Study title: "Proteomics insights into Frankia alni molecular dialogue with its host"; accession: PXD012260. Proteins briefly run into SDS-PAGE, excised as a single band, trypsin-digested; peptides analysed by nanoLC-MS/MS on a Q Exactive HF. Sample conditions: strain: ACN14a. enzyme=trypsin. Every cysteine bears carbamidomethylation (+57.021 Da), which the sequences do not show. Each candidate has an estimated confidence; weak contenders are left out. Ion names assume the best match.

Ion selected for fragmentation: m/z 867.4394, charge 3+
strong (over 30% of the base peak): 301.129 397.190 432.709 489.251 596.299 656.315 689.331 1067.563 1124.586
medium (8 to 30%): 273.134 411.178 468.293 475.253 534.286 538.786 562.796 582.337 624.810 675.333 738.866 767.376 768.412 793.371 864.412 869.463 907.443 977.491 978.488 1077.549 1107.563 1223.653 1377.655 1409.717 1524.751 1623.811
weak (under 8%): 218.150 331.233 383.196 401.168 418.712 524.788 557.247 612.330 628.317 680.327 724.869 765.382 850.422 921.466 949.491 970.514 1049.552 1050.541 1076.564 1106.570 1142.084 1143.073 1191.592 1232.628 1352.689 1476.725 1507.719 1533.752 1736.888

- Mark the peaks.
  y(2) +AK at 218.150, y(3) +L at 331.233, y(4) +H at 468.293, y(5) +N at 582.337, y(6) +W at 768.412, y(7) +T at 869.463, y(8) +T at 970.514, y(9) +P at 1067.563, y(9) 2+ at 534.286, y(10) +G at 1124.586, y(10) 2+ at 562.796, y(11) +V at 1223.653, y(11) 2+ at 612.330, y(12) +E at 1352.689, y(13) +G at 1409.717, y(14) +D at 1524.751, y(15) +V at 1623.811, y(16) +L at 1736.888, b(2) +HY at 301.129, b(5) +QGA at 557.247, b(6) +V at 656.315, b(7) +H at 793.371, b(7) 2+ at 397.190, b(8) +A at 864.412, b(8) 2+ at 432.709, b(9) +L at 977.491, b(9) 2+ at 489.251, b(10) +V at 1076.564, b(10) 2+ at 538.786, b(11) +D at 1191.592, b(11) 2+ at 596.299, b(12) 2+ +G at 624.810, b(13) +E at 1377.655, b(13) 2+ at 689.331, b(14) +V at 1476.725, b(14) 2+ at 738.866, b(15) +G at 1533.752, b(15) 2+ at 767.376, y(9)-H2O at 1049.552, y(9)-NH3 at 1050.541, y(10)-H2O at 1106.570, y(10)-NH3 at 1107.563, y(14)-NH3 at 1507.719, y(21)-H2O 2+ at 1077.549, y(22)-NH3 2+ at 1142.084, b(3)-H2O at 411.178, b(13)-H2O 2+ at 680.327, a(2) at 273.134, a(6) at 628.317, a(7) at 765.382, internal-EVGP at 383.196, internal-VDGE at 401.168, b(9) 13C at 978.488

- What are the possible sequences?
  HYQGAVHALVDGEVGPTTWNHLAK (confidence 99%)

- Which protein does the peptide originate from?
  N-acetylmuramoyl-L-alanine amidase (Cell wall hydrolase) (Autolysin) (FRAAL2794, Q0RM14), residues 96 to 119.

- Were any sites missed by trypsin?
  None were missed.

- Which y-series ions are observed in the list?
  y2, y3, y4, y5, y6, y7, y8, y9, y10, y11, y12, y13, y14, y15 and y16.